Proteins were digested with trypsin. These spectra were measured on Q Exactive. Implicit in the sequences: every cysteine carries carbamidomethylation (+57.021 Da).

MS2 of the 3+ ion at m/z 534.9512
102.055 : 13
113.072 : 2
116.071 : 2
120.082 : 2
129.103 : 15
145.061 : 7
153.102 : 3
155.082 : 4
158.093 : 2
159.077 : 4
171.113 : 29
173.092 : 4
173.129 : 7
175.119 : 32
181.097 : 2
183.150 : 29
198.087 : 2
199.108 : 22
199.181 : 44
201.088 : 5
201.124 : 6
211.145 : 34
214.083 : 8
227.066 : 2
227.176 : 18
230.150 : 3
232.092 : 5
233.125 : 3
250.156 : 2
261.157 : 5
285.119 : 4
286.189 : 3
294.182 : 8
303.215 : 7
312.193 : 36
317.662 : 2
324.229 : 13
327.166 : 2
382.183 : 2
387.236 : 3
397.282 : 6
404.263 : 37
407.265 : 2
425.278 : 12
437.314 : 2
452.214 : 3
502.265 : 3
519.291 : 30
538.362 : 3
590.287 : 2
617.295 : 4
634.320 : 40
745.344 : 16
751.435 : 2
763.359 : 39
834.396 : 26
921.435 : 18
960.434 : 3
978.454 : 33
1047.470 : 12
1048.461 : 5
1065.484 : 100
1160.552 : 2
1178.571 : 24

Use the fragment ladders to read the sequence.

The precursor sits at m/z 534.9512 with charge 3+, so the neutral mass is 1601.832 Da.

y series from the C-terminal end, starting value H2O + H+ (19.018):
y1 175.119: +156.101 = R
y2 303.215: +128.096 = K
y3 404.263: +101.048 = T
y4 519.291: +115.028 = D
y5 634.320: +115.029 = D
y6 763.359: +129.039 = E
y7 834.396: +71.037 = A
y8 921.435: +87.039 = S
y9 978.454: +57.019 = G
y10 1065.484: +87.030 = S
y11 1178.571: +113.087 = L/I
The whole peptide (MH+) lies 424.27 above the last y ion, matching a gap that this step does not resolve

b-ion ladder, read starting at the N-terminus, from a single proton (1.007):
b2 199.108: +198.101 = a gap that could be P + T
b3 312.193: +113.085 = L/I
b4 425.278: +113.085 = L/I
b5 538.362: +113.084 = L/I

Reading, N- to C-terminus: <gap 198.101>LLLSGSAEDDTKR (unresolved stretches are given as masses). Mass does not tell L from I, so L stands for either.

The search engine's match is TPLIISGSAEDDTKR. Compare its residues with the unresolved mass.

198.101: TP, 198.100 by calculation
Calculated mass 1601.826 Da; observed 1601.832 Da.

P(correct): 0.99
Peaks accounted for:
ion	m/z
Imm-E	102.055
int(SG)	145.061
y1-NH3	158.093
int(SA)	159.077
a2	171.113
int(AE-CO)	173.092
int(IS-CO)	173.129
y1	175.119
b2-H2O	181.097
int(PL-CO)	183.150
b2	199.108
int(LI-CO)	199.181
int(AE)	201.088
int(IS)	201.124
int(PL)	211.145
int(SGS-H2O)	214.083
int(LI)	227.176
int(TK)	230.150
int(SGS)	232.092
y2-NH3	286.189
b3-H2O	294.182
y2	303.215
b3	312.193
y5^2	317.662
int(PLI)	324.229
y6^2	382.183
y3-NH3	387.236
a4	397.282
y3	404.263
b4-H2O	407.265
b4	425.278
int(PLII)	437.314
y8-H2O^2	452.214
y4-NH3	502.265
y4	519.291
b5	538.362
y5-NH3	617.295
y5	634.320
y6-H2O	745.344
b8-H2O	751.435
y6	763.359
y7	834.396
y8	921.435
y9-H2O	960.434
y9	978.454
y10-H2O	1047.470
y10-NH3	1048.461
y10	1065.484
y11-H2O	1160.552
y11	1178.571